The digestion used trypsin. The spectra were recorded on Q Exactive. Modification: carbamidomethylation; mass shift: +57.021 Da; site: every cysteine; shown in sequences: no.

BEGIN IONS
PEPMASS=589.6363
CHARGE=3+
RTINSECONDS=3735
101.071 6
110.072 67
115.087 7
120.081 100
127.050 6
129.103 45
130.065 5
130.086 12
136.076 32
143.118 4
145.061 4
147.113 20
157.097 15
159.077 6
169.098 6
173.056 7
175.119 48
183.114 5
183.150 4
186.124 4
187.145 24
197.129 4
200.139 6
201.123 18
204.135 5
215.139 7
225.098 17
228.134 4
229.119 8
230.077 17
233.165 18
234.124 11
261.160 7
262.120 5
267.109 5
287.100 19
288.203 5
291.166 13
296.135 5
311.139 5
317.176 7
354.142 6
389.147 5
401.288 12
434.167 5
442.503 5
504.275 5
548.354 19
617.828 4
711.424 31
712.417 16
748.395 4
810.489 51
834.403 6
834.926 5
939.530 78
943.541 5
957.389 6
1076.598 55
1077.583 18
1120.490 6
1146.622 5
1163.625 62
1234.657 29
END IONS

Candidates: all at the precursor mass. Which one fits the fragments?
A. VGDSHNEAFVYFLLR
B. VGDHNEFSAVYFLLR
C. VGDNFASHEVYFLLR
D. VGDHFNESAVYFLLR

Answer: C
b and y ion matches: 10 for A, 11 for B, 14 for C and 10 for D.

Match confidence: 99%
Fragment annotation:
mz,ion
110.072,immonium H
120.081,immonium F
129.103,a2+
136.076,immonium Y
145.061,int GD-CO
157.097,b2+
159.077,int AS
173.056,int GD
175.119,y1+
201.123,int EV-CO
225.098,int SH
229.119,int EV
230.077,int DN
233.165,int FL-CO
234.124,int NF-CO
261.160,int FL
262.120,int NF
267.109,int HE
287.100,int GDN
288.203,y2+
296.135,int ASH
311.139,int YF
354.142,int SHE
401.288,y3+
434.167,int GDNF
548.354,y4+
617.828,y10++
711.424,y5+
748.395,y12++
810.489,y6+
834.403,y14++
939.530,y7+
1076.598,y8+
1163.625,y9+
1234.657,y10+